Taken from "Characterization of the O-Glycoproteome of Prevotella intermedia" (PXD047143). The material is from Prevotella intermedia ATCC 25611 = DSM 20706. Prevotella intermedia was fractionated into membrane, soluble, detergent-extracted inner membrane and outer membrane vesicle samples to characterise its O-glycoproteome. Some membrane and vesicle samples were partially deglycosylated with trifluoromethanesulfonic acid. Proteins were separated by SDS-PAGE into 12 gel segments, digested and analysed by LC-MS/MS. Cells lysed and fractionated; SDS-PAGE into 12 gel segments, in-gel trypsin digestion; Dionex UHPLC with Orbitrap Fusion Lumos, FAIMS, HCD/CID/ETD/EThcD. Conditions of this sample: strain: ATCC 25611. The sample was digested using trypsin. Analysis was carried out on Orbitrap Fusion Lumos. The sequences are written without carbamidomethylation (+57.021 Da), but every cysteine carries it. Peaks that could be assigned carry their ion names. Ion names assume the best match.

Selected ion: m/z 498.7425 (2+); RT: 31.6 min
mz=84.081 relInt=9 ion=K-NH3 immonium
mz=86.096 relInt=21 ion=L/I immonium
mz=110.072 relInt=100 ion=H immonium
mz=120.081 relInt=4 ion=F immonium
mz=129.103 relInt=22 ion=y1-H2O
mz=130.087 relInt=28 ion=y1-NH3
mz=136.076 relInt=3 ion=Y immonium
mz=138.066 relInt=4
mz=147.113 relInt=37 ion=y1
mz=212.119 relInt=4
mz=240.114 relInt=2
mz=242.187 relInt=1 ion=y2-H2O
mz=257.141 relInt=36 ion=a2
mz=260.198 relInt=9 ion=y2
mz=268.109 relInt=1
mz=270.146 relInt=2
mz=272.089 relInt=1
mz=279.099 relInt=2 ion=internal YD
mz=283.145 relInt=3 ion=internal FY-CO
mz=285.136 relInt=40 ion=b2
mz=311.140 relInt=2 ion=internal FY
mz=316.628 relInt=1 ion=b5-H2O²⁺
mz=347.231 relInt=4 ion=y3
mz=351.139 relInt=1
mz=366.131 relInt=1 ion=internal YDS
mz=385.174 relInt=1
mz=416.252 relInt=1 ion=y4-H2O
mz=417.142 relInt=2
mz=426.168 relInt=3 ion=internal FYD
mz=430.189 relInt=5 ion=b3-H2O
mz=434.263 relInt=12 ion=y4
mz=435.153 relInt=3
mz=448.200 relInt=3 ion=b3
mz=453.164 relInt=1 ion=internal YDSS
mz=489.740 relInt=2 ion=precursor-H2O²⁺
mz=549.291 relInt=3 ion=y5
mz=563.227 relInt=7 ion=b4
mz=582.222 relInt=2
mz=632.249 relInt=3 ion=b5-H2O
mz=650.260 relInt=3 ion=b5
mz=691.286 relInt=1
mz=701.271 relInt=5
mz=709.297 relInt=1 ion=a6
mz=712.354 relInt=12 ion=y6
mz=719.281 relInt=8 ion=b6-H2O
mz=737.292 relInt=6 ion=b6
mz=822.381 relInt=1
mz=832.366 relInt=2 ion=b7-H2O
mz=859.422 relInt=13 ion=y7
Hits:
* HFYDSSIK (99%)
Modified residues: none
Elemental formula: C46H65N11O14
Mass error: -0.8 ppm
Intensity explained: 93%
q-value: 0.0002
Measured neutral mass: 995.470 Da
Termini: one end was not made by the enzyme
Order taken from the database: none